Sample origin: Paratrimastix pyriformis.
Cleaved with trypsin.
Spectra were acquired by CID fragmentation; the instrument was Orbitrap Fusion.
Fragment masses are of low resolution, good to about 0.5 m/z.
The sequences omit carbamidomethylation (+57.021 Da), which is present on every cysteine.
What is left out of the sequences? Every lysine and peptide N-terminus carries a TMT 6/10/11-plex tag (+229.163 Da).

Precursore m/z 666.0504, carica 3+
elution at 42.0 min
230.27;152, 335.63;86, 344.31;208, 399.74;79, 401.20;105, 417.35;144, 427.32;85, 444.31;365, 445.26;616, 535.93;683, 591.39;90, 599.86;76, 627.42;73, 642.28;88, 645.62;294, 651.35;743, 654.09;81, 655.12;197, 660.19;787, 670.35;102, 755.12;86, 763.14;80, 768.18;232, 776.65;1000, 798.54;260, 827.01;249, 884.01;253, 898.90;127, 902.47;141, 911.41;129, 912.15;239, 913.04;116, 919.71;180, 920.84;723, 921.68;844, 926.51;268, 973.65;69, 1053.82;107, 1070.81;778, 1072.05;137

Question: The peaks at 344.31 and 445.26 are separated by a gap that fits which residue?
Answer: The gap amounts to 100.95; the matching residue is threonine (T) at residue mass 101.05.

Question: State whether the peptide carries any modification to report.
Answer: No, there is none to report.

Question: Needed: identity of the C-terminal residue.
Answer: Arginine (R)

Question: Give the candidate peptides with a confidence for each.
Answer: NTPQQQPATKPATR
Est. probability: 0.99

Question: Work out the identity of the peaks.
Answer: {"b1": 344.31, "b5^2": 399.74, "a2": 417.35, "b2-18 or y4-17": 427.32, "y4": 444.31, "b2": 445.26, "y8^2": 535.93, "y9^2": 599.86, "y10-18^2": 655.12, "parent-18^3": 660.19, "b4": 670.35, "y12^2": 776.65, "b5": 798.54, "y13^2": 827.01, "y6": 902.47, "b13^2": 911.41, "b6": 926.51, "y7": 973.65, "y8": 1070.81}

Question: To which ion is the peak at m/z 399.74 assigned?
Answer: Identity of m/z 399.74: b5^2 - the first 5 residues (NTPQQ), charge 2+.

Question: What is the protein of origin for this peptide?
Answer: Ribosome production factor 1 (PAPYR_6219, A0ABQ8UI52), residues 1410 to 1423.

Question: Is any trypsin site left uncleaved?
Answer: Zero missed sites.